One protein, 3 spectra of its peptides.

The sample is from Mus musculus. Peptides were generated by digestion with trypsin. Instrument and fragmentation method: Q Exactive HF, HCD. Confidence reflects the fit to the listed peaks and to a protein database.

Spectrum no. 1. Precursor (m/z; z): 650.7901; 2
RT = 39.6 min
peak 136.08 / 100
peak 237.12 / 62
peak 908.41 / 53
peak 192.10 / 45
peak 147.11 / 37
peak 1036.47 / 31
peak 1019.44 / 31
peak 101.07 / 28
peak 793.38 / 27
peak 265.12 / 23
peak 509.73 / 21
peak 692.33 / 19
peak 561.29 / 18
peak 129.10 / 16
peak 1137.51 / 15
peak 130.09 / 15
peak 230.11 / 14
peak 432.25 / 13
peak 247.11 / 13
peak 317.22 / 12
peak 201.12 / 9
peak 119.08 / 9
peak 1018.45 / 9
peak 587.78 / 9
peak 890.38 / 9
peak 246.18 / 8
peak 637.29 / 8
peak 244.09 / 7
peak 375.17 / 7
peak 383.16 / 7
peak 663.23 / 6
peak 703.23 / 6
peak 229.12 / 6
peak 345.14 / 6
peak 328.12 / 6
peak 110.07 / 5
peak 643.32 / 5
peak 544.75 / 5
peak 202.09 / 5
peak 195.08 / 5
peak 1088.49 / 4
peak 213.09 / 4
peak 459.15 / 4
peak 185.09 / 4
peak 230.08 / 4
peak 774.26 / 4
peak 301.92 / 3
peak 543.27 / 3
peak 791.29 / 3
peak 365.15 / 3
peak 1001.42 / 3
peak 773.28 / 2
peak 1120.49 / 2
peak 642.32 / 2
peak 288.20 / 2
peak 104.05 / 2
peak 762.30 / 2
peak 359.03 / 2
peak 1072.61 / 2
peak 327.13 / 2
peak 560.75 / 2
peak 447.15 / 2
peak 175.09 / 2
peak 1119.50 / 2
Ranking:
1. YTQDTMEDAVK (confidence 99%)
Matched peaks:
101.07: immonium Q
104.05: immonium M
129.10: y1-H2O
130.09: y1-NH3
136.08: immonium Y
147.11: y1
230.11: internal TQ
237.12: a2
244.09: internal QD
246.18: y2
247.11: b2-H2O
265.12: b2
317.22: y3
327.13: internal TQD-H2O
345.14: internal TQD
375.17: b3-H2O
432.25: y4
447.15: internal MEDA
509.73: y9-H2O^2
543.27: y5-H2O
560.75: y10-NH3^2
561.29: y5
692.33: y6
793.38: y7
908.41: y8
1018.45: y9-H2O
1019.44: y9-NH3
1036.47: y9
1119.50: y10-H2O
1120.49: y10-NH3
1137.51: y10

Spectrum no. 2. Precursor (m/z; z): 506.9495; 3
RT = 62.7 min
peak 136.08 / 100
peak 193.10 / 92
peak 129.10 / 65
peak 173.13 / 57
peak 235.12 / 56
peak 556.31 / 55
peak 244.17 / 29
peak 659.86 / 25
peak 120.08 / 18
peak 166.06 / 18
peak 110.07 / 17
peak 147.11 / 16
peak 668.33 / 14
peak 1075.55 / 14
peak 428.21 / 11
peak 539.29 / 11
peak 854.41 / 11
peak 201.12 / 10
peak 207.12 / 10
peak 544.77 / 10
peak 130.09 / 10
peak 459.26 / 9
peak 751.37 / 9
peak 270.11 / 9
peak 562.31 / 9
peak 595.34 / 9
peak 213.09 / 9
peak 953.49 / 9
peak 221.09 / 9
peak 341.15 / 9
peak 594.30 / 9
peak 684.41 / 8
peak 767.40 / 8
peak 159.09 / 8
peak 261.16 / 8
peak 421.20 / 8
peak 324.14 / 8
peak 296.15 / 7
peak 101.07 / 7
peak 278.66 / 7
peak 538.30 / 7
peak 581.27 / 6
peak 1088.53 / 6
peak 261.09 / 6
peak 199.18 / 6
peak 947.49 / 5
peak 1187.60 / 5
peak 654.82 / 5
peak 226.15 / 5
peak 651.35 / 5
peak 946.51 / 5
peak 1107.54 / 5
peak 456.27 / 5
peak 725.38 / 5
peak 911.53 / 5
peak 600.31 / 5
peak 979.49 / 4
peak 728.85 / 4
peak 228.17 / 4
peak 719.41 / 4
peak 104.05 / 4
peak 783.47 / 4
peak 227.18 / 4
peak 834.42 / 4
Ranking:
1. SLENRVTFSLQPK (confidence 98%)
Matched peaks:
101.07: immonium Q
120.08: immonium F
129.10: y1-H2O
130.09: y1-NH3
147.11: y1
173.13: a2
201.12: b2
226.15: y2-H2O
244.17: y2
595.34: y10^2
600.31: b5
651.35: y11-NH3^2
659.86: y11^2
719.41: y6
947.49: b8

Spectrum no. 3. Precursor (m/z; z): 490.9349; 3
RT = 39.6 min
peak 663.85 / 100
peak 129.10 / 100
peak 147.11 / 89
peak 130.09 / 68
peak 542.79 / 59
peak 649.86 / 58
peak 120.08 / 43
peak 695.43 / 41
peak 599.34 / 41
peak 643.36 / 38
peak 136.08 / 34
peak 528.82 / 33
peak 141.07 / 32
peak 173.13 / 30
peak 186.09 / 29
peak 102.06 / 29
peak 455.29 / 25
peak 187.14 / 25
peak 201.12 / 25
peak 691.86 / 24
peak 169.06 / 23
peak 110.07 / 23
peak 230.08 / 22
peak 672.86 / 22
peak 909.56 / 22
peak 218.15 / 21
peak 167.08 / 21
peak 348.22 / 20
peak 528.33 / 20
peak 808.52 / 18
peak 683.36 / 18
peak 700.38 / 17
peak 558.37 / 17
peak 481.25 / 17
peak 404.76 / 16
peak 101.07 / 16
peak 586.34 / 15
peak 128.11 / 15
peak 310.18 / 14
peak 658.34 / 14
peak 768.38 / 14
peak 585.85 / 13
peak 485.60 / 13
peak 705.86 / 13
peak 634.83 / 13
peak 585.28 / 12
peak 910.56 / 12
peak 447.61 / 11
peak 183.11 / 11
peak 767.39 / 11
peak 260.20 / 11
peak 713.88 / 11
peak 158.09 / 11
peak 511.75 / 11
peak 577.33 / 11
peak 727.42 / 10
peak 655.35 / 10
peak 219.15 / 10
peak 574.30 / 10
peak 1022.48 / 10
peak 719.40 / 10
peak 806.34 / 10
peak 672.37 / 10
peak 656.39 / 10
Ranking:
1. ANDNFTIHRLAAK (confidence 99%)
Matched peaks:
110.07: immonium H
120.08: immonium F
129.10: y1-H2O
130.09: y1-NH3
147.11: y1
158.09: a2
169.06: b2-NH3
186.09: b2
201.12: y2-NH3
218.15: y2
230.08: internal ND
348.22: y6^2
404.76: y7^2
455.29: y8^2
528.82: y9^2
558.37: y5
577.33: y10-NH3^2
585.85: y10^2
634.83: y11-NH3^2
643.36: y11^2
691.86: y12-NH3^2
695.43: y6
700.38: y12^2
808.52: y7
909.56: y8

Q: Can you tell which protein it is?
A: von Willebrand factor A domain-containing protein 5A (Vwa5a, Q99KC8).

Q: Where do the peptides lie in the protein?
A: YTQDTMEDAVK (345-355), SLENRVTFSLQPK (526-538), ANDNFTIHRLAAK (539-551).

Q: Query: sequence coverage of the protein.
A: In residues: 37 of 793, or 5%.